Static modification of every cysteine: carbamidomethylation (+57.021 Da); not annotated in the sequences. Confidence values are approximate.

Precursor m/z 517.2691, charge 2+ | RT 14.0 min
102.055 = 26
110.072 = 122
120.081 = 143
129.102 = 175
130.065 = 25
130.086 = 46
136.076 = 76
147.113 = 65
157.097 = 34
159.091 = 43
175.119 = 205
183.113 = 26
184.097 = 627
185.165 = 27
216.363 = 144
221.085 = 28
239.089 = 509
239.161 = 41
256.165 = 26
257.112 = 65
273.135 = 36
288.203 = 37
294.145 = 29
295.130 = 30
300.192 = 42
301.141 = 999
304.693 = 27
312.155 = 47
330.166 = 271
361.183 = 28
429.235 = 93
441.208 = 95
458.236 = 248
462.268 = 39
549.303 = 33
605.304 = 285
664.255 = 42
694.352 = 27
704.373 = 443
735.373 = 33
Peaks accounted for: 102.06 Imm-E | 120.08 Imm-F | 175.12 y1 | 312.16 b2-18 | 330.17 b2 | 361.18 y3 | 429.24 b3 | 441.21 y4-17 | 458.24 y4 | 605.30 y5 | 704.37 y6
Sequence: TK[Succinyl]VFPGER [99%]
PTMs: succinylation on K2
Molecular formula: C46H72N12O15
Precursor mass error: -0.4 ppm
Protein match: Synaptic vesicle glycoprotein 2A (Sv2a, Q9JIS5)
Position in protein: 484-491
Protein's organism: Mus musculus
Observed mass: 1032.524 Da
Order not fixed by the main ion series: T1-K2, G6-E7

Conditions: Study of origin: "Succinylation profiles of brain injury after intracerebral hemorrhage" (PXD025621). Species: Mus musculus. The study asks how lysine succinylation of brain proteins changes after intracerebral hemorrhage in mice. Hemorrhage was induced by collagenase injection into the left striatum, with saline-injected sham controls. Brain tissue was taken 3 days later for label-free quantitative succinylproteomics, with three biological replicates per group. Sample conditions: strain: C57BL/6; material: brain tissue; treatment: sham (saline injection); time: 3 days after surgery; extract: succinyllysine-enriched peptides. The protein sample was treated with trypsin for digestion. Mass spectrometer: Q Exactive HF. Fragmentation method: HCD.